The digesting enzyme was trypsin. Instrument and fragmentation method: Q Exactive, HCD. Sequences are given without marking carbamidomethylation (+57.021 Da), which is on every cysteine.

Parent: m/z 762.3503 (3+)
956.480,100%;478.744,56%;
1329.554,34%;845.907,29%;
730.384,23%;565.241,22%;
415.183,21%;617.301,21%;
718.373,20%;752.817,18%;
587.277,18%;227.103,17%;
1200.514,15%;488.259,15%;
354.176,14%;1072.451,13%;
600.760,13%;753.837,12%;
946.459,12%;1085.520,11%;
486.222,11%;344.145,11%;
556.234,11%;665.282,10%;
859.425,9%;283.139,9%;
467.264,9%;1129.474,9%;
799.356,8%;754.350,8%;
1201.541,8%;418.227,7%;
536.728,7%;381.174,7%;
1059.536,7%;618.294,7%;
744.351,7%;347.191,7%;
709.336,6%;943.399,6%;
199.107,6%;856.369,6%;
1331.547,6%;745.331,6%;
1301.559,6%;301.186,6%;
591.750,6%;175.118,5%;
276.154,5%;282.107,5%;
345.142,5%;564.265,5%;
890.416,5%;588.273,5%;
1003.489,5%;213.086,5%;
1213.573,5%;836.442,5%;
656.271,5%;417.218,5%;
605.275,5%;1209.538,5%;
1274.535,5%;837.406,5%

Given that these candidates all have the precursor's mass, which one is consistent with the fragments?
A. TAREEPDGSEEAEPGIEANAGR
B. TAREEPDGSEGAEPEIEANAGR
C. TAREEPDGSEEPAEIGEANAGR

Pick B, TAREEPDGSEGAEPEIEANAGR. b and y ions matched: 12 for A, 21 for B and 11 for C.

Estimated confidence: near certain
Assignments: y(1) 175.118; internal EP-CO 199.107; internal PD 213.086; internal EP 227.103; internal SEGA 345.142; y(4) 417.218; y(9)++ 478.744; y(5) 488.259; b(10)++ 536.728; b(11)-H2O++ 556.234; b(11)++ 565.241; b(5) 587.277; b(12)-H2O++ 591.750; b(12)++ 600.760; y(6) 617.301; b(13)-H2O++ 656.271; b(13)++ 665.282; y(7) 730.384; b(7) 799.356; b(8) 856.369; y(8) 859.425; y(9) 956.480; b(10) 1072.451; y(10) 1085.520; b(11) 1129.474; b(12) 1200.514; y(12) 1213.573; a(13) 1301.559; b(13) 1329.554